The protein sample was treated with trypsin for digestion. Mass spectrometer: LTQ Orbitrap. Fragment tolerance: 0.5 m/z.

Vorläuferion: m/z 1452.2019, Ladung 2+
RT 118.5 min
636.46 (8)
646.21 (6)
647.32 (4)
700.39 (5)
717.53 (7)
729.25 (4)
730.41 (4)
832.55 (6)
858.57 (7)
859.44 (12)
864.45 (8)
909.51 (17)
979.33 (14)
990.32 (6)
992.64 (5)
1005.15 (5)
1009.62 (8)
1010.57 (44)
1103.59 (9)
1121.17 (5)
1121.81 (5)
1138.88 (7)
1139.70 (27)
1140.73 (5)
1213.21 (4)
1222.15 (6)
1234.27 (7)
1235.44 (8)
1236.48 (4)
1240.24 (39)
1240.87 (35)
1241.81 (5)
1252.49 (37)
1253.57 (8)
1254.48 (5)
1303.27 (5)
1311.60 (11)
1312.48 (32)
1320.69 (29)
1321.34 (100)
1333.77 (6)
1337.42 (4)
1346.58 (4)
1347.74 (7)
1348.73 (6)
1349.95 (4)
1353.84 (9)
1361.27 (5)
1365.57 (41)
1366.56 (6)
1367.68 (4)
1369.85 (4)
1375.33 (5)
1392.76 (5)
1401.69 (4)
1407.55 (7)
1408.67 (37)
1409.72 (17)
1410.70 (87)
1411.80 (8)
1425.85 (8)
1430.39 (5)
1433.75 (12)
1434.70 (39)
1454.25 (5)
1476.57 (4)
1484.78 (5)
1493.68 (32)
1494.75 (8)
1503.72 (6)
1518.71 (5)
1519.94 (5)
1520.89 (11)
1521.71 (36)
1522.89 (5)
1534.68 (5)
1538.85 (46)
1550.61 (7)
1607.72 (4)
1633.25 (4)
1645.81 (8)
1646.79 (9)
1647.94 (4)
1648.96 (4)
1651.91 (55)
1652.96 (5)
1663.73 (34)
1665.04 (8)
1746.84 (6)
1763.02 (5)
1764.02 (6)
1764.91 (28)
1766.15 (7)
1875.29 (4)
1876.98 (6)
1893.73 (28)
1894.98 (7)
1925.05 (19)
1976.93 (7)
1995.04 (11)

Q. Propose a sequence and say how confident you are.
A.
#1 FDPTQFQDC(cam)IIQGLTETGTDLEAVAK(+6) | confident

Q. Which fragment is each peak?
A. 636.46 y6 | 909.51 y9 | 1010.57 y10 | 1139.70 y11 | 1240.87 y12 | 1353.84 y13 | 1410.70 y14 | 1538.85 y15 | 1651.91 y16 | 1925.05 y18 | 1222.15 y22 2+ | 1321.34 y24 2+ | 864.45 b7 | 979.33 b8 | 1252.49 b10 | 1365.57 b11 | 1493.68 b12 | 1550.61 b13 | 1663.73 b14 | 1893.73 b16 | 1995.04 b17 | 1392.76 y14-H2O | 1520.89 y15-H2O | 1235.44 b10-NH3 | 1347.74 b11-H2O | 1476.57 b12-NH3 | 1645.81 b14-H2O | 1876.98 b16-NH3 | 1976.93 b17-H2O | 1764.91 y17 or b15 | 1140.73 y11 isotope | 1236.48 b10-NH3 isotope | 1241.81 y12 isotope | 1253.57 b10 isotope | 1366.56 b11 isotope | 1411.80 y14 isotope | 1494.75 b12 isotope | 1652.96 y16 isotope

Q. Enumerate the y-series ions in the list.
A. y6, y9, y10, y11, y12, y13, y14, y15, y16, y18, y22 and y24.

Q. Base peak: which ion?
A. The ion y24 2+ gives the peak at m/z 1321.34; it corresponds to the last 24 residues (PTQFQDCIIQGLTETGTDLEAVAK), charge 2+.

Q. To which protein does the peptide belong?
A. eIF5-mimic protein 2 (Bzw1, Q9CQC6), residues 27 to 52.

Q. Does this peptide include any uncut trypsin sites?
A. No missed sites.